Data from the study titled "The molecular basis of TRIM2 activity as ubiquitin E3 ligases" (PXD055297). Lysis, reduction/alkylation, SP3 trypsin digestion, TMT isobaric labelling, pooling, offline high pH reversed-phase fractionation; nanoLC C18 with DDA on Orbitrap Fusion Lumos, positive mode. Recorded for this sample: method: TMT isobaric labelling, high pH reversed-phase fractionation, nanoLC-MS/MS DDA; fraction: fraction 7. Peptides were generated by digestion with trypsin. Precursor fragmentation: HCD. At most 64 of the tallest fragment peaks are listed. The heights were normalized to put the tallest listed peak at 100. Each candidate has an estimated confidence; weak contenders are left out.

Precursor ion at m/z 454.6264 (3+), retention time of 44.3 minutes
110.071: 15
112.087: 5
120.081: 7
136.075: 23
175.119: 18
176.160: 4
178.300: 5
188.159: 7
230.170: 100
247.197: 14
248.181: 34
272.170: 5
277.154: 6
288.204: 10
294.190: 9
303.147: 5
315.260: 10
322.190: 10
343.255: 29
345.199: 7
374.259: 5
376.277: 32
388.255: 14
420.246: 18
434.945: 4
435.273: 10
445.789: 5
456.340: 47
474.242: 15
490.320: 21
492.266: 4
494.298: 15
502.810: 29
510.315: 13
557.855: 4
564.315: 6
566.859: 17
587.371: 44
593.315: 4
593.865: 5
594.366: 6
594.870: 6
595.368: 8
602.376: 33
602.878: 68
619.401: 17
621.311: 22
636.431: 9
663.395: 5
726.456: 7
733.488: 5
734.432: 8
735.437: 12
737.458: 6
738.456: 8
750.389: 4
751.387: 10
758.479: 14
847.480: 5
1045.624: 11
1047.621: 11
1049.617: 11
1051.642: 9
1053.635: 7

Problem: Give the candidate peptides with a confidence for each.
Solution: [TMT6plex]-LLYRPNK[TMT6plex] (prob. 0.98)

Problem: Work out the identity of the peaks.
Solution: 112.087 -> Imm-R-NH3; 136.075 -> Imm-Y; 230.170 -> whole tag; 294.190 -> y3++; 315.260 -> a1+; 343.255 -> b1+; 376.277 -> y1+; 388.255 -> b4++; 456.340 -> b2+; 490.320 -> y2+; 510.315 -> y6++; 587.371 -> y3+; 619.401 -> b3+; 758.479 -> b4-NH3+